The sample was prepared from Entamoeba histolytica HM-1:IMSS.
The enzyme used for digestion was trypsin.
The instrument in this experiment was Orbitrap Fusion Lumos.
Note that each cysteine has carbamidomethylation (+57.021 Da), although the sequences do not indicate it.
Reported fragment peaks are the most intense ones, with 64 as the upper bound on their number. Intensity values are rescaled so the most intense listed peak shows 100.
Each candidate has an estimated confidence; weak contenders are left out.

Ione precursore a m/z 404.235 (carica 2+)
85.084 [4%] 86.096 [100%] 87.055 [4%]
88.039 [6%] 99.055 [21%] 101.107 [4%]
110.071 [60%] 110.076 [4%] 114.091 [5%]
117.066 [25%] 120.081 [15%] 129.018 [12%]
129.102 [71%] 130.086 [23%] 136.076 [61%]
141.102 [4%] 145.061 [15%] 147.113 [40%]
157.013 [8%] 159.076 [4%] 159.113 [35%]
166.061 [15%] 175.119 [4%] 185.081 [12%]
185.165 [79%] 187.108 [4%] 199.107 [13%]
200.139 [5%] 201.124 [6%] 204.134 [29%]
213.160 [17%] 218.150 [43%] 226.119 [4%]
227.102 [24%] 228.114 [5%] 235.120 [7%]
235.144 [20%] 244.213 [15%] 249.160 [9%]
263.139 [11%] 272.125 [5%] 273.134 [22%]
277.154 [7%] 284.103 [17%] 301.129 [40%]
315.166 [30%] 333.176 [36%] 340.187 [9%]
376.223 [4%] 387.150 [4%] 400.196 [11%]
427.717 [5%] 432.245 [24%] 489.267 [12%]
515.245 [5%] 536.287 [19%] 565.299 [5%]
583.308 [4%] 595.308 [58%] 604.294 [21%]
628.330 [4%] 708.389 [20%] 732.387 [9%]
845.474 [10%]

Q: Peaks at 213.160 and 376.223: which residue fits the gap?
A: The separation is 163.063, consistent with tyrosine (Y) at residue mass 163.063.

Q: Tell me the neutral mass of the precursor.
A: A neutral mass of 806.455 Da follows from (m/z − 1.00728) × 2.

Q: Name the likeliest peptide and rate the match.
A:
1. VLYVEGK (0.99)

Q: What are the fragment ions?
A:
  147.113 y1
  204.134 y2
  333.176 y3
  432.245 y4
  595.308 y5
  708.389 y6
  213.160 b2
  376.223 b3
  129.102 y1-H2O
  130.086 y1-NH3
  187.108 y2-NH3
  315.166 y3-H2O
  185.165 a2
  235.144 YV-CO internal
  249.160 LY-CO internal
  263.139 YV internal
  277.154 LY internal
  86.096 imm. L/I
  101.107 imm. K
  136.076 imm. Y
Probable co-eluting peptide: GSVYHPEIKDGVDAK/4 at m/z 404.46, with b2 145.061, y2 218.150, y5 489.267, y6 604.294, y7 732.387, y8 845.474